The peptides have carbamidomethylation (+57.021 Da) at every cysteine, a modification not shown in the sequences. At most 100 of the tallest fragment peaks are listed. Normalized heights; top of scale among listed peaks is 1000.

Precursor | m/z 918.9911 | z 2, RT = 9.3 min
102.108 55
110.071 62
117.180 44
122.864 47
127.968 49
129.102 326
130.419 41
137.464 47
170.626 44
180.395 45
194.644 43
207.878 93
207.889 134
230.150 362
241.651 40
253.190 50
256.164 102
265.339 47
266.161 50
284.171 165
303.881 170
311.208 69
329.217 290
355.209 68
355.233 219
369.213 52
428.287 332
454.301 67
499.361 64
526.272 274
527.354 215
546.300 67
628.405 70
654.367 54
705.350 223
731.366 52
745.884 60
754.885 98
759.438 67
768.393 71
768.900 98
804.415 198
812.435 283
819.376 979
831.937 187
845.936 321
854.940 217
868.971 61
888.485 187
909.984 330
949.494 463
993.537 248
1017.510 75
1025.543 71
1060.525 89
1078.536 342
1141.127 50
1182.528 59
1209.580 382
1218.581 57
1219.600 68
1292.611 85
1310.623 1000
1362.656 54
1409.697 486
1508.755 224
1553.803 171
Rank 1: TKVVVTMEHSAKGNAHK
Estimated confidence: almost certain
Mods: none; Elemental formula: C78H133N25O24S; Theoretical neutral mass: 1835.9676 Da; Matched intensity: 68%; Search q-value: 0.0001; Protein match: Succinyl-CoA:3-ketoacid coenzyme A transferase 1, mitochondrial (OXCT1, P55809); Organism: Homo sapiens; Neutral mass: 1835.968 Da
Ion assignments:
m/z 284.171: y2 +HK
m/z 355.209: y3 +A
m/z 526.272: y5 +GN
m/z 654.367: y6 +K
m/z 812.435: y8 +SA
m/z 949.494: y9 +H
m/z 1078.536: y10 +E
m/z 1209.580: y11 +M
m/z 1310.623: y12 +T
m/z 1409.697: y13 +V
m/z 705.350: y13++
m/z 1508.755: y14 +V
m/z 754.885: y14++
m/z 804.415: y15++ +V
m/z 230.150: b2 +TK
m/z 329.217: b3 +V
m/z 428.287: b4 +V
m/z 527.354: b5 +V
m/z 628.405: b6 +T
m/z 759.438: b7 +M
m/z 888.485: b8 +E
m/z 1025.543: b9 +H
m/z 1553.803: b15
m/z 845.936: b16++ +H
m/z 129.102: y1-H2O
m/z 266.161: y2-H2O
m/z 1060.525: y10-H2O
m/z 1292.611: y12-H2O
m/z 745.884: y14-H2O++
m/z 311.208: b3-H2O
m/z 768.900: b15-NH3++
m/z 499.361: a5
m/z 909.984: precursor-H2O++
m/z 110.071: imm H

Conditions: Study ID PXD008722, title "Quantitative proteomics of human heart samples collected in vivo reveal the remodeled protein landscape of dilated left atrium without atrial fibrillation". The sample was obtained from Homo sapiens. Experimental condition: material: right atrium biopsy; clinical group: mitral valve regurgitation; fraction: 6. Cleaved with trypsin. MS/MS on Q Exactive, fragmentation by HCD.